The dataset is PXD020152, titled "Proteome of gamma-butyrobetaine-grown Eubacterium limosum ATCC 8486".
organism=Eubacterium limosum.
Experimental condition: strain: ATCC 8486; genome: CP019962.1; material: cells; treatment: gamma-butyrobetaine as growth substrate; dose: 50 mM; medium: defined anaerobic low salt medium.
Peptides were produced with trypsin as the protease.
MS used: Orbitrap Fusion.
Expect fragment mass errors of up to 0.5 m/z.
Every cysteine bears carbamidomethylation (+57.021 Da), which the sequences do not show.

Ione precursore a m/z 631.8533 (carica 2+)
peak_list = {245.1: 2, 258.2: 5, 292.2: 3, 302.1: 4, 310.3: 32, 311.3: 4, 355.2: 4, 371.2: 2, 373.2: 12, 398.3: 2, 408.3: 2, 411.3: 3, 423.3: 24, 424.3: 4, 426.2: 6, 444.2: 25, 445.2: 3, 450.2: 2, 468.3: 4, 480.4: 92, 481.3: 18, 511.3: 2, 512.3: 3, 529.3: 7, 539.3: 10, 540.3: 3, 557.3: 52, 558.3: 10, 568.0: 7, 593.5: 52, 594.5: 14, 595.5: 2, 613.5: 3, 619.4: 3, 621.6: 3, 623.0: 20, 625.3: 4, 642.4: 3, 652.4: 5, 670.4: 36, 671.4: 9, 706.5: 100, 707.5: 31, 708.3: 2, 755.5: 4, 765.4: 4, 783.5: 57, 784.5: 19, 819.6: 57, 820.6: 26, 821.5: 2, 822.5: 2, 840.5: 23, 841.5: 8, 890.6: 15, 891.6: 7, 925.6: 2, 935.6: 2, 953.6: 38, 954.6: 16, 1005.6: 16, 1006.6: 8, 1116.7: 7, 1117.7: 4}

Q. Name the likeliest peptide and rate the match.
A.
- AGEDAIIIGIYK, 0.99

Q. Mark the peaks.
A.
258.2: b3
292.2: y2-H2O
310.3: y2
355.2: b4-H2O
373.2: b4
423.3: y3
424.3: y3 13C
426.2: b5-H2O
444.2: b5
445.2: b5 13C
480.4: y4
481.3: y4 13C
529.3: a6
539.3: b6-H2O
540.3: b6-H2O 13C
557.3: b6
558.3: b6 13C
568.0: y10^2
593.5: y5
594.5: y5 13C
623.0: precursor-H2O^2
642.4: a7
652.4: b7-H2O
670.4: b7
671.4: b7 13C
706.5: y6
707.5: y6 13C
755.5: a8
765.4: b8-H2O
783.5: b8
784.5: b8 13C
819.6: y7
820.6: y7 13C
840.5: b9
841.5: b9 13C
890.6: y8
891.6: y8 13C
925.6: a10
935.6: b10-H2O
953.6: b10
954.6: b10 13C
1005.6: y9
1006.6: y9 13C

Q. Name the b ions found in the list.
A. b3, b4, b5, b6, b7, b8, b9 and b10.

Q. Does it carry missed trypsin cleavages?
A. Missed sites: 0.

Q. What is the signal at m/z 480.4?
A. The ion y4 gives the peak at m/z 480.4; it corresponds to the last 4 residues (GIYK), charge 1+.

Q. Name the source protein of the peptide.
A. Pyridoxamine 5'-phosphate oxidase (B2M23_18585, A0AAC9QXM5), residues 38 to 49; number of other genes with the same peptide: 1.